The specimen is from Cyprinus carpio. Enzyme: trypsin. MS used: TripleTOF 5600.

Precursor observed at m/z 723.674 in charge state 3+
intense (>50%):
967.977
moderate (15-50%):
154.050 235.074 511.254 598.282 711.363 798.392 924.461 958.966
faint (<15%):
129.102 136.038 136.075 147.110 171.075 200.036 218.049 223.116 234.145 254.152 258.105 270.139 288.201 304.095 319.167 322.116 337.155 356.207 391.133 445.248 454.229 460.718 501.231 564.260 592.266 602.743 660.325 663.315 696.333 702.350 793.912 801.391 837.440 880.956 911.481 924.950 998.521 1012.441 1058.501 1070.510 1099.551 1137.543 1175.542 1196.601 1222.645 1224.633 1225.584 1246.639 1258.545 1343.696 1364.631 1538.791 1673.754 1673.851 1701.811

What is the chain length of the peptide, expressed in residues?
21 amino acid residues.

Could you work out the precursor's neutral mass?
The value is 2168.000 Da, the product of (m/z − 1.00728) and 3.

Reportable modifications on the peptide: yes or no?
Yes, list oxidation on M2.

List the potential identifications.
SM[Oxidation]SSSSSRPFTSLSLSGGYSK (prob. 99%)

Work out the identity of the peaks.
y1-H2O (129.102), Y immonium (136.075), y1 (147.110), b2-CH4SO (171.075), y2 (234.145), b2 (235.074), b3-H2O (304.095), b4-H2O (391.133), y4 (454.229), y5 (511.254), y6 (598.282), y7 (711.363), y15++ (793.912), y8 (798.392), y16++ (837.440), y17++ (880.956), y9 (911.481), y18++ (924.461), y19-H2O++ (958.966), y19++ (967.977), y10 (998.521), y11 (1099.551), y12 (1246.639), b12 (1258.545), y13 (1343.696), y16 (1673.851)

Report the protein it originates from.
IF rod domain-containing protein (LOC109047310, A0A8C2BDE3), residues 12 to 32.